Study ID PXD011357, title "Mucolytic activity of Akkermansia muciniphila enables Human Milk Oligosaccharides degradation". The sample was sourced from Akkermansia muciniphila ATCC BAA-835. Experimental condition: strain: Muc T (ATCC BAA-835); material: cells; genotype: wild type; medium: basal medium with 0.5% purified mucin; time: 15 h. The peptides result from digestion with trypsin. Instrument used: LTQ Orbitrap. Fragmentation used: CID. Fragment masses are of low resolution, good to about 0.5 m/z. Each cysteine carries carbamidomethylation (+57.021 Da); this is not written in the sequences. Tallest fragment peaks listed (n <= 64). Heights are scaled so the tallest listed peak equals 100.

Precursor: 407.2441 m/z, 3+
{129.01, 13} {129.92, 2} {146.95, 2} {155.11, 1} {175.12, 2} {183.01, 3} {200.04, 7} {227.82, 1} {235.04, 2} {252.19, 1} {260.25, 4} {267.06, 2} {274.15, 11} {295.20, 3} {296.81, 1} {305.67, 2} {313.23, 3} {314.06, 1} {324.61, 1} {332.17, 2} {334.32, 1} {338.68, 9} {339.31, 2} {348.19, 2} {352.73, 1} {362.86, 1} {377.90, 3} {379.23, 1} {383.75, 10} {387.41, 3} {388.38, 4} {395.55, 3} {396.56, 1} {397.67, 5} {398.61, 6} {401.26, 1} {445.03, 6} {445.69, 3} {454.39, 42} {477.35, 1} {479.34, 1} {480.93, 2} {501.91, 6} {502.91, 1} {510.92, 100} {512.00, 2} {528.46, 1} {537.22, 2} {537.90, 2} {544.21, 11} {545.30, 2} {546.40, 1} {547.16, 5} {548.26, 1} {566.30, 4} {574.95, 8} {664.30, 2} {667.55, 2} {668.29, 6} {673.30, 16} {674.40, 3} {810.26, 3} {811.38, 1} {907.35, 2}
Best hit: AKIPHEVLNAK, 0.99
Precursor mass error: +1.6 ppm; Explained intensity: 70%; Bond coverage: 8 of 10; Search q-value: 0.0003; From protein: Protein translocase subunit SecA (secA, B2UPV6); Protein positions: 645-655; Protein's organism: Akkermansia muciniphila; Measured neutral mass: 1218.710 Da; Residues whose order the peaks leave open: L8-A10
Matched peaks:
m/z 510.92: y_9^2+
m/z 454.39: y_8^2+
m/z 673.30: y_6
m/z 129.01: y_1-18
m/z 544.21: y_5
m/z 274.15: b_5^2+
m/z 383.75: y_10^3+
m/z 338.68: b_6^2+
m/z 574.95: y_10^2+
m/z 547.16: b_5
m/z 388.38: b_7^2+
m/z 674.40: y_6 isotope
m/z 313.23: b_3
m/z 295.20: b_3-18
m/z 810.26: y_7
m/z 537.22: b_10^2+
m/z 907.35: y_8
m/z 545.30: y_5 isotope
m/z 811.38: y_7 isotope
m/z 548.26: b_5 isotope